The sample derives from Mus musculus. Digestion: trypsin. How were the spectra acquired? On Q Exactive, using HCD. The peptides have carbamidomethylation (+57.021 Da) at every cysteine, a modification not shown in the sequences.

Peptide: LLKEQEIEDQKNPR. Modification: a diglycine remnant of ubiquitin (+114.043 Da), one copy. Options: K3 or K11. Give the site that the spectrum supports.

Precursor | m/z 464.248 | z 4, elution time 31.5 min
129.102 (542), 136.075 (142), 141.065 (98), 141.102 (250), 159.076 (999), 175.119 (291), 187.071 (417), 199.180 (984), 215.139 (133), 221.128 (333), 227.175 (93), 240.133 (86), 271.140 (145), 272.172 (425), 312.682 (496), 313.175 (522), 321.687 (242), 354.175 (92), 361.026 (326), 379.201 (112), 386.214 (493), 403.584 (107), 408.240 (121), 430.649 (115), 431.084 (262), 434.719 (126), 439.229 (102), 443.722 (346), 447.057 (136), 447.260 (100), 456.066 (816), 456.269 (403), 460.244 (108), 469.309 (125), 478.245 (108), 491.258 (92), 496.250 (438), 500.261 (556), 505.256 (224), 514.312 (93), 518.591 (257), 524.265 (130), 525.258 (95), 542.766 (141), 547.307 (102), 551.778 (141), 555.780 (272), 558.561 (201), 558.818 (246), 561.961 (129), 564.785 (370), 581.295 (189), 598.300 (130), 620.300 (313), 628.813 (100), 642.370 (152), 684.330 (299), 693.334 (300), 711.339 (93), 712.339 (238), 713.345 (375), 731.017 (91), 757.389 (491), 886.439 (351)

Compatible with y8^2+ at 500.261, y9^2+ at 564.785 and y6 at 757.389: K3. Not compatible: K11. Answer: K3 (LLK[GG]EQEIEDQKNPR).

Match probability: 0.99
Interpreted peaks: y1 at 175.119; a2 at 199.180; b2 at 227.175; y2 at 272.172; y5-NH3^2+ at 313.175; y5^2+ at 321.687; y6^2+ at 379.201; y3 at 386.214; y7-H2O^2+ at 434.719; y7^2+ at 443.722; b3 at 469.309; y8-H2O^2+ at 491.258; y8^2+ at 500.261; y4 at 514.312; y9-H2O^2+ at 555.780; y9^2+ at 564.785; b9-NH3^2+ at 598.300; y10-NH3^2+ at 620.300; y10^2+ at 628.813; y5 at 642.370; y11-H2O^2+ at 684.330; y11^2+ at 693.334; y6 at 757.389; y7 at 886.439